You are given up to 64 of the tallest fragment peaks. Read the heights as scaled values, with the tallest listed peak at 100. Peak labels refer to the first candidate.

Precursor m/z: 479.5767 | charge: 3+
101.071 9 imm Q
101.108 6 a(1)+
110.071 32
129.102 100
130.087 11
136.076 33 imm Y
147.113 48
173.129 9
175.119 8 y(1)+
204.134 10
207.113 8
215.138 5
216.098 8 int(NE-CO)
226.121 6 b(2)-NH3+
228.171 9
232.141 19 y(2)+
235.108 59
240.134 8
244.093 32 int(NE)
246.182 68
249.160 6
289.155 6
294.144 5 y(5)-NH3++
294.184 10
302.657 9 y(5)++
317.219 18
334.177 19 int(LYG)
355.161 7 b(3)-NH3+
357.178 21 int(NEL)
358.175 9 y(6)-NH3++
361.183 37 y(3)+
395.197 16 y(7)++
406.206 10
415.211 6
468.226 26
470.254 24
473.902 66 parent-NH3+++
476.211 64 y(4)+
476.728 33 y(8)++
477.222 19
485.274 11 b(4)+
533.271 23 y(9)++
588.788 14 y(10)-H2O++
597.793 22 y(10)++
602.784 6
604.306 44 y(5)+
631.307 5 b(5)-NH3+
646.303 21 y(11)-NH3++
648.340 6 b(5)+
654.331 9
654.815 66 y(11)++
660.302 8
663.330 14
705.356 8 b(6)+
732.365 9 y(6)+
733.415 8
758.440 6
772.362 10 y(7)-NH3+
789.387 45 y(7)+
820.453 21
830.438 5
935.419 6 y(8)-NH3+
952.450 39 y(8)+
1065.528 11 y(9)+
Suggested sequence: KNELYGQKDEGR [very strong, 99%]
Mods: none; Theoretical neutral mass: 1435.7056 Da; Precursor mass error: +1.9 ppm; Bond coverage: 11 of 11; Observed mass: 1435.708 Da; Residues whose order the peaks leave open: none

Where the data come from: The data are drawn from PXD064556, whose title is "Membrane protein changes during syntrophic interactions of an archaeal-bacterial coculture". Species in the dataset: Nitratidesulfovibrio vulgaris str. Hildenborough and Methanococcus maripaludis S2. Experimental condition: treatment: monoculture; material: whole cells; medium: CCMA medium, anaerobic, 37 °C; time: stationary phase. The proteins were cleaved with trypsin. Fragmentation by HCD; spectra measured on Orbitrap Exploris 480.